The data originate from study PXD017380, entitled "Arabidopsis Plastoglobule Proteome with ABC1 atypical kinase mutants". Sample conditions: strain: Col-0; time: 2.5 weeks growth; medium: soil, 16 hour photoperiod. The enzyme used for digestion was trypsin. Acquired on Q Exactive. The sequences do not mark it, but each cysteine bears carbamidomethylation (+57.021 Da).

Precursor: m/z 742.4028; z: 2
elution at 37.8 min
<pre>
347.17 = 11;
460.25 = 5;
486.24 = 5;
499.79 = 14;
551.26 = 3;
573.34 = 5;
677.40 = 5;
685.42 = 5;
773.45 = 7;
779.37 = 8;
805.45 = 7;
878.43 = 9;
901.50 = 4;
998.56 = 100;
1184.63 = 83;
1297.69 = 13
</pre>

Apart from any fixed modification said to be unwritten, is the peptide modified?
Yes, namely deamidation on N11.

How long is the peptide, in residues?
A total of 13 residues.

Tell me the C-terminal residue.
R (arginine).

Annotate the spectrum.
460.25  y4
573.34  y5 +L
773.45  y7 +SL
901.50  y8 +Q
998.56  y9 +P
499.79  y9++
1184.63  y11 +GE
1297.69  y12 +I
486.24  b4

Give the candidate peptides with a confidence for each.
WIGEPQSLLIN[Deamidated]GR (prob. 95%)

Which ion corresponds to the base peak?
m/z 998.56, ion y9, the last 9 residues (PQSLLINGR), charge 1+.